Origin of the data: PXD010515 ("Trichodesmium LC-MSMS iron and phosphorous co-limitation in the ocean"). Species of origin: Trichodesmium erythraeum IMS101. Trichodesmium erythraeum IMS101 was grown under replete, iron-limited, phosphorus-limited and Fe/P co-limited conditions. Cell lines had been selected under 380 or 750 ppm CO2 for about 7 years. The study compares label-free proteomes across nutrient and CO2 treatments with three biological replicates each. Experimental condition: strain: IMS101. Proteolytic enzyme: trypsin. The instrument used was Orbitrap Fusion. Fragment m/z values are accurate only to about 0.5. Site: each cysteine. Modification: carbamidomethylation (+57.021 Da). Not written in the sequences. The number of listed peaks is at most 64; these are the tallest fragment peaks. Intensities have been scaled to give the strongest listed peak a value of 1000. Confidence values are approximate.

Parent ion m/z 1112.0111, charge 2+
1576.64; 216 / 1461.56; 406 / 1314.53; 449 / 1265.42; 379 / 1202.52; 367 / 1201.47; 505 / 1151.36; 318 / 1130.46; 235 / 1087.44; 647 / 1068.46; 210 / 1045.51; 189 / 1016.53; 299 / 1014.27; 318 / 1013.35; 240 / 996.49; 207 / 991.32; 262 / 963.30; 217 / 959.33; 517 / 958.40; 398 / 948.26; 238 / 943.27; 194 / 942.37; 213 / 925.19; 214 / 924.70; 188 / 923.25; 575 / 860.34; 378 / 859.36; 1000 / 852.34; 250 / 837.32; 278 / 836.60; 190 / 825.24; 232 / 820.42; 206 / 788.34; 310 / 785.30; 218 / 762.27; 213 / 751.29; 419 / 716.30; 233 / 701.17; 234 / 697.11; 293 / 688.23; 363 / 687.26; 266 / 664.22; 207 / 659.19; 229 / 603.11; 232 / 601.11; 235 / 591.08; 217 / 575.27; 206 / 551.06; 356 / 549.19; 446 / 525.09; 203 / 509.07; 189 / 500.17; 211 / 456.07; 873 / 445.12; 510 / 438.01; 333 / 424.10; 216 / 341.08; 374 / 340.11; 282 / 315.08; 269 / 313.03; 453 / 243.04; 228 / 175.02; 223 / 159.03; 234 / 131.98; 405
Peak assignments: W immonium at 159.03, y1 at 175.02, b2 at 243.04, b3 at 340.11, y4 at 551.06, y5 at 664.22, y6 at 751.29, y7 at 852.34, y8 at 923.25, y16++ at 942.37, b8 at 958.40, y17++ at 991.32, y10 at 1151.36, b10 at 1201.47, b10 isotope at 1202.52, y11 at 1265.42
Top candidate: NQPGWDFLNEVATSLNM(+15.99)DR
Reliability: 99%
Modifications: oxidation on M17; Chemical formula: C95H143N27O33S; Error: +0.6 ppm; Share of listed intensity explained: 26%; Bond coverage: 11 of 18; From protein: Transcriptional regulator (Tery_5025, Q10UY7); Species: Trichodesmium erythraeum; Precursor neutral mass: 2222.008 Da